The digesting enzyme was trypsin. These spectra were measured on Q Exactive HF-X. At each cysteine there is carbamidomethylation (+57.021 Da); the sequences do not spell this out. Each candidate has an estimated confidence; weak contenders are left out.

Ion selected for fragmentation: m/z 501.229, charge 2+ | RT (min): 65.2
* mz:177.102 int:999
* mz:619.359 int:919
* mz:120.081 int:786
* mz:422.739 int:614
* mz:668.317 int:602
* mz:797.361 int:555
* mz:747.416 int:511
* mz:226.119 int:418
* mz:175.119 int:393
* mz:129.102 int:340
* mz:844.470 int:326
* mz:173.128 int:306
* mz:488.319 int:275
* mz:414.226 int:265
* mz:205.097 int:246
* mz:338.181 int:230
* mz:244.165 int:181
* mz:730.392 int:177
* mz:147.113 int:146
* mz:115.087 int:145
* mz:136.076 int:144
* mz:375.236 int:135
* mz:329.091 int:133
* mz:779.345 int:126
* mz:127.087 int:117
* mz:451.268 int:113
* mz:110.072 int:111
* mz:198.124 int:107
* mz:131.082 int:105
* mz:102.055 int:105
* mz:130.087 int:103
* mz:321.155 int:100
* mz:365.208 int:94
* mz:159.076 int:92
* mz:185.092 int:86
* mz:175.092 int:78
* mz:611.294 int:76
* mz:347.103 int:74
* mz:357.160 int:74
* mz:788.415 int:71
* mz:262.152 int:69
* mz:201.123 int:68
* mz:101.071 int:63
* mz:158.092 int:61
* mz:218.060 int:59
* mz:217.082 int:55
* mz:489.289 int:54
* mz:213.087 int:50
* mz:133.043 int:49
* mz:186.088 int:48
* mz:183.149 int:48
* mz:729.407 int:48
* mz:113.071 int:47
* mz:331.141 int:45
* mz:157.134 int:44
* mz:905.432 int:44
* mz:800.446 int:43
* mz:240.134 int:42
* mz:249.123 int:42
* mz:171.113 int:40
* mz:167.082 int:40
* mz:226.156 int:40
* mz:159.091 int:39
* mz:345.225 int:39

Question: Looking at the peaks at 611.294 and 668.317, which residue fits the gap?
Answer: The interval measures 57.023 and matches glycine (G), residue mass 57.021.

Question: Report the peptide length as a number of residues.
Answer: Residue count: 8.

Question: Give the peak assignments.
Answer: 175.119 -> y1, 338.181 -> y2, 451.268 -> y3, 611.294 -> y4, 668.317 -> y5, 797.361 -> y6, 205.097 -> b2, 158.092 -> y1-NH3, 321.155 -> y2-NH3, 779.345 -> y6-H2O, 177.102 -> a2, 329.091 -> int EGC-H2O, 331.141 -> int GCI, 347.103 -> int EGC, 102.055 -> immonium E, 120.081 -> immonium F, 133.043 -> immonium C(cam), 136.076 -> immonium Y

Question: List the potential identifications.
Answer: GFEGCIYR
Estimated confidence: confident, 99%
Next best: -